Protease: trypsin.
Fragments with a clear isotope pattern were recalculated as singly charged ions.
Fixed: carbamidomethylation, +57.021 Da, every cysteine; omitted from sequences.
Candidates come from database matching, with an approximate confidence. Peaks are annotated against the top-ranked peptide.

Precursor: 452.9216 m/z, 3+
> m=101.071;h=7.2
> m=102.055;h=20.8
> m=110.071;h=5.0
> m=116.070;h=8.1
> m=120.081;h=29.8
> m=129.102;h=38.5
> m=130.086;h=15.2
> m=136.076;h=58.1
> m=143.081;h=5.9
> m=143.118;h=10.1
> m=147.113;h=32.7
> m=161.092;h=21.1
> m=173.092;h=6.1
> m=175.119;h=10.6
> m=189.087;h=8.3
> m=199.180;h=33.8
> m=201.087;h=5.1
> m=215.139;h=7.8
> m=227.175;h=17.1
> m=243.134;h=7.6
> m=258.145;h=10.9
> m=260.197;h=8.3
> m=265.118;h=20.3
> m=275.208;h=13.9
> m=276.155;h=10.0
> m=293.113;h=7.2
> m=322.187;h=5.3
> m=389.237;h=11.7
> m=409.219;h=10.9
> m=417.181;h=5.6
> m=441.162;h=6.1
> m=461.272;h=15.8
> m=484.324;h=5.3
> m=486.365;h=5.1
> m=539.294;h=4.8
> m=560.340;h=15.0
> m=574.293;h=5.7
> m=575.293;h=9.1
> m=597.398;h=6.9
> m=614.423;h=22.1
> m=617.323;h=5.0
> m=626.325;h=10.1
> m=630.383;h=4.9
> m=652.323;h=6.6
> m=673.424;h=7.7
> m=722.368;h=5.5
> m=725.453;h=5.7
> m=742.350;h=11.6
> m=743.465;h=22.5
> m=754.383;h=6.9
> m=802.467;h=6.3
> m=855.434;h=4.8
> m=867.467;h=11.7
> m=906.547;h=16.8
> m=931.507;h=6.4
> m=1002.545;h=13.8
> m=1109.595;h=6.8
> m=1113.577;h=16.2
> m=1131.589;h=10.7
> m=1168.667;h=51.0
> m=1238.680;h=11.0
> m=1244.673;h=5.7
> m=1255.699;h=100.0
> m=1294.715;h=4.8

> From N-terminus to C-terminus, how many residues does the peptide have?
It contains 12 residues.

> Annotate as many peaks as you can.
- 147.113: y1
- 276.155: y2
- 389.237: y3
- 630.383: y5
- 1168.667: y10
- 1255.699: y11
- 189.087: b2
- 855.434: b8
- 129.102: y1-H2O
- 130.086: y1-NH3
- 258.145: y2-H2O
- 1238.680: y11-NH3
- 161.092: a2
- 101.071: imm Q
- 102.055: imm E

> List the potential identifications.
TSGRPIDQLLEK, almost certain

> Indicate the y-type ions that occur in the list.
y1, y2, y3, y5, y10 and y11.

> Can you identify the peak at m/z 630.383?
The peak at m/z 630.383 belongs to y5, i.e. the last 5 residues (QLLEK), charge 1+.